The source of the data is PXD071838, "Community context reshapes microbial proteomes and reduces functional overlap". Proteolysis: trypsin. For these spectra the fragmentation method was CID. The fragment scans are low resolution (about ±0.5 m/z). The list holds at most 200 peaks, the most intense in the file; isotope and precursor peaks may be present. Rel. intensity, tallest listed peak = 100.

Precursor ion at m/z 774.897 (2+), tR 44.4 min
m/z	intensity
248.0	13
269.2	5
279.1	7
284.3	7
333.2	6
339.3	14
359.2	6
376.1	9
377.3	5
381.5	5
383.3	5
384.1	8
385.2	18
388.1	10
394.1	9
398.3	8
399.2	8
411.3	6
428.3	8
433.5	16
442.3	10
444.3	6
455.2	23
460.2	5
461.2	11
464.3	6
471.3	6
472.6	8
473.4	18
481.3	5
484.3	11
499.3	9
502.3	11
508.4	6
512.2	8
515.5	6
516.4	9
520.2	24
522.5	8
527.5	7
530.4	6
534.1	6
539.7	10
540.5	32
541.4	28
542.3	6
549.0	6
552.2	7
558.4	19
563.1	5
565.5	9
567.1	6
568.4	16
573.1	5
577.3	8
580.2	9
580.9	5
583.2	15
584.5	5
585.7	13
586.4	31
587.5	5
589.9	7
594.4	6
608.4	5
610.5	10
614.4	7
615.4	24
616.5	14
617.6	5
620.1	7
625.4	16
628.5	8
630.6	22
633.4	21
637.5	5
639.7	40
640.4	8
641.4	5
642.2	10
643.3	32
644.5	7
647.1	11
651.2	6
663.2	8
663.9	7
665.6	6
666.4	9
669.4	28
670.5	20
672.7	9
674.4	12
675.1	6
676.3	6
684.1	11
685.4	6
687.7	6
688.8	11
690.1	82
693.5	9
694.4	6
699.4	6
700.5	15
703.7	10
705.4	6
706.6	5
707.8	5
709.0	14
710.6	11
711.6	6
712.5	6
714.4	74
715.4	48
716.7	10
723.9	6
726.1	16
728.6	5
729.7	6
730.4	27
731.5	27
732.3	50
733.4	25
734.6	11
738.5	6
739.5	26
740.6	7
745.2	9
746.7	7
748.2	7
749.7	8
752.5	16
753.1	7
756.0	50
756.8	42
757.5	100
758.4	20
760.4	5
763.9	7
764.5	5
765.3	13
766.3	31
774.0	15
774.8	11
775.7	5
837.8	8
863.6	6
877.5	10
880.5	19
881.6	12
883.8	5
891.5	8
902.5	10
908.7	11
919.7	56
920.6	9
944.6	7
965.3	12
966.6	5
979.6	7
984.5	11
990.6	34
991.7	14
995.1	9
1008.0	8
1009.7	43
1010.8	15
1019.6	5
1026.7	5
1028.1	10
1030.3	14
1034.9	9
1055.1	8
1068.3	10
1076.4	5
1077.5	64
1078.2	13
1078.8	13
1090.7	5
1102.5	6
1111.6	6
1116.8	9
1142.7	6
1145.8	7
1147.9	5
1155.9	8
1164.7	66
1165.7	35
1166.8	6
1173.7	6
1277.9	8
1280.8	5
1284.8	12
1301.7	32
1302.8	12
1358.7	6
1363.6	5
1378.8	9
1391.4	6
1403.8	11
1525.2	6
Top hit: GITISSAHIEYETK
Confidence: firm, 99%
Other possibilities: none
Modified residues: none | Matched intensity: 24% | Protein: Elongation factor Tu (tuf, A0A1M5ZS90) | Protein positions: 60-73 | Organism: Butyrivibrio fibrisolvens | Observed mass: 1547.779 Da
Interpreted peaks:
mz,ion
540.5,y4
630.6,b7
639.7,y11²⁺
669.4,y5
690.1,y12²⁺
764.5,y6-H2O
766.3,precursor-H2O²⁺
902.5,y7-NH3
919.7,y7
920.6,y7 isotope
990.6,y8
991.7,y8 isotope
1009.7,b10
1010.8,b10 isotope
1077.5,y9
1164.7,y10
1165.7,y10 isotope
1277.9,y11
1301.7,b12
1302.8,b12 isotope
1378.8,y12